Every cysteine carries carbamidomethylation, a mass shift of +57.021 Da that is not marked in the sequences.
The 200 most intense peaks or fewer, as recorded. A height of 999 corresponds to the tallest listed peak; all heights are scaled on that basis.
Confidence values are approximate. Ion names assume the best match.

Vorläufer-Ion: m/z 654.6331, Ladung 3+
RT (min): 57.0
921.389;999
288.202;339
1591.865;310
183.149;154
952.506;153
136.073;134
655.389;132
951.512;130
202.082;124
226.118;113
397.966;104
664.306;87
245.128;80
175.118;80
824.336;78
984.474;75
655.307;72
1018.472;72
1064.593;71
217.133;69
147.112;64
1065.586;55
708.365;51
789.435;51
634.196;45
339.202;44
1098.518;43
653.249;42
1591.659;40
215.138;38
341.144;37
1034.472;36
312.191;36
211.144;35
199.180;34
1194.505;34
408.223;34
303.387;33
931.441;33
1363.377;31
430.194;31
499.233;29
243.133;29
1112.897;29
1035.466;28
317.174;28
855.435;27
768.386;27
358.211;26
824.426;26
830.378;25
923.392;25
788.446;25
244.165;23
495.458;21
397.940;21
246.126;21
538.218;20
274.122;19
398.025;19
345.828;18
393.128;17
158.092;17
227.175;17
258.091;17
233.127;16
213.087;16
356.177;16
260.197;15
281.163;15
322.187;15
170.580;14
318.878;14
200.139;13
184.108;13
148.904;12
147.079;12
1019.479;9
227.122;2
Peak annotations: 175.118 is y1 +R, 288.202 is y2 +I, 664.306 is y5 +TCD, 824.336 is y6 +C, 921.389 is y7 +P, 1034.472 is y8 +I, 1194.505 is y9 +C, 202.082 is b2 +SN, 430.194 is b4 +ID, 768.386 is b7 +PQL, 158.092 is y1-NH3, 183.149 is int IP-CO, 211.144 is int IP, 213.087 is int DP, 226.118 is int PQ, 246.126 is int LC-CO, 258.091 is int PC, 274.122 is int LC, 339.202 is int PQL, 341.144 is int DPQ, 499.233 is int PQLC, 634.196 is int PCTCD, 227.122 is int PQ iso1
Best hit: SNIDPQLCIPCTCDIR
Match probability: 99%
Formula: C79H132N24O28S3
Mass error: -1.5 ppm
Matched intensity: 48%
Bond coverage: 9 of 15
Neutral mass: 1960.877 Da
Order not fixed by the main ion series: S1-N2, I3-D4, P5-L7, T12-D14

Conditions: The biological source of the sample is Schistosoma mansoni. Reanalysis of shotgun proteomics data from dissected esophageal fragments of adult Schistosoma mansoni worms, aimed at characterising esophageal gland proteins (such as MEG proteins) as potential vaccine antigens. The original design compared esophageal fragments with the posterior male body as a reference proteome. The sample: material: esophageal fragment of adult worm; time: adult, 45 days after mouse infection. Proteins were digested with trypsin. The spectra were recorded on Q Exactive HF.